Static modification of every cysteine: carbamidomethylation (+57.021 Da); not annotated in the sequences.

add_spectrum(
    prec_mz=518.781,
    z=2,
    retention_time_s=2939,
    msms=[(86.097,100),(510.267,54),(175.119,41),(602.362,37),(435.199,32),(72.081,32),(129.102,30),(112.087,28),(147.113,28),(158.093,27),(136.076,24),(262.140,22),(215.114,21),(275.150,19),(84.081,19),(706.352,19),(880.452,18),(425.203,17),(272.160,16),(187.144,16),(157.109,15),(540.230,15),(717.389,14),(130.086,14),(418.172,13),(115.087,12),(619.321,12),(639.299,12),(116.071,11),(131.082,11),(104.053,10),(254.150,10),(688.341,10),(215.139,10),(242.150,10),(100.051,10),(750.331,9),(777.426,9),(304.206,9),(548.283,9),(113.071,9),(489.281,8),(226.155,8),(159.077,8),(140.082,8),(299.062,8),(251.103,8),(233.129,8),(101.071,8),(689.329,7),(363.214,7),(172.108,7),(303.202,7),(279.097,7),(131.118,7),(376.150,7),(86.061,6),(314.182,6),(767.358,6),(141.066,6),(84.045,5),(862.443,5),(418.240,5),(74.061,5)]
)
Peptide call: RYDLASVGR
Conf.: very high
Could also be: none
Calculated mass: 1035.5461 Da; Source protein: DNA-directed RNA polymerase subunit beta (rpoB, Q932F8); Position in protein: 264-272; Species: Staphylococcus aureus; Order not shown by the fragments: V7-G8
Identified fragments:
ion	m/z
y1	175.12
y4	418.24
y5	489.28
y6	602.36
y7	717.39
y8	880.45
b3	435.20
b4	548.28
b5	619.32
b6	706.35
b8	862.44
y1-H2O	157.11
y1-NH3	158.09
y2-NH3	215.11
y3-NH3	314.18
b3-NH3	418.17
b6-H2O	688.34
b6-NH3	689.33
p-NH3++	510.27
internal AS-CO	131.08
internal AS-H2O	141.07
internal AS	159.08
internal YD-CO	251.10
internal LAS-H2O	254.15
internal LAS	272.16
internal YD	279.10
V immonium	72.08
L/I immonium	86.10
R-NH3 immonium	112.09
Y immonium	136.08

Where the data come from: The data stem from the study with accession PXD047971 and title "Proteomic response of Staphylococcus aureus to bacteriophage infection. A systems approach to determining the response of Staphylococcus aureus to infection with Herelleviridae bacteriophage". The sample was prepared from Staphylococcus aureus. The sample: strain: SA191REV (sequence type 239); material: cells; medium: LB. Cleaved with trypsin. Data were collected on Q Exactive HF.